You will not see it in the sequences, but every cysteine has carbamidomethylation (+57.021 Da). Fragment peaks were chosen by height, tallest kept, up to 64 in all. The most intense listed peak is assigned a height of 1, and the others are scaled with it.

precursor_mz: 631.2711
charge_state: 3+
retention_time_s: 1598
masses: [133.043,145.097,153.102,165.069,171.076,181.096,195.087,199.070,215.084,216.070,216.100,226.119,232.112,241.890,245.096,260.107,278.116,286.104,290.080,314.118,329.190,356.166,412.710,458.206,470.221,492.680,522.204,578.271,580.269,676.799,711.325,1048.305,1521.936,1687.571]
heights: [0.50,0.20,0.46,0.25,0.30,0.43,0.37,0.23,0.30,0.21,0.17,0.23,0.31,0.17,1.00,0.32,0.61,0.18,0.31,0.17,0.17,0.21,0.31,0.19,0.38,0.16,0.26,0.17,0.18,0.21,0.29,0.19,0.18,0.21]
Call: HGKVCELDESNTP(ox)MCV
Estimated confidence: 45%
Close rivals: HGKVCELDESNTPM(ox)CV (prob. 45%)
Too few site-determining ions to place the modification firmly.
Observed mass: 1890.791 Da
Marked peaks for the first candidate: 278.116 y2; 522.204 y4; 195.087 b2; 711.325 b6; 356.166 b6++; 412.710 b7++; 470.221 b8++; 260.107 y2-H2O; 676.799 b12-H2O++; 133.043 imm. C(cam)

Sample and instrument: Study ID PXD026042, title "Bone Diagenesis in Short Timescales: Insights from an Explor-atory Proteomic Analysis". Species of origin: Rattus rattus. The enzyme used for digestion was trypsin. Spectra were acquired on Q Exactive HF.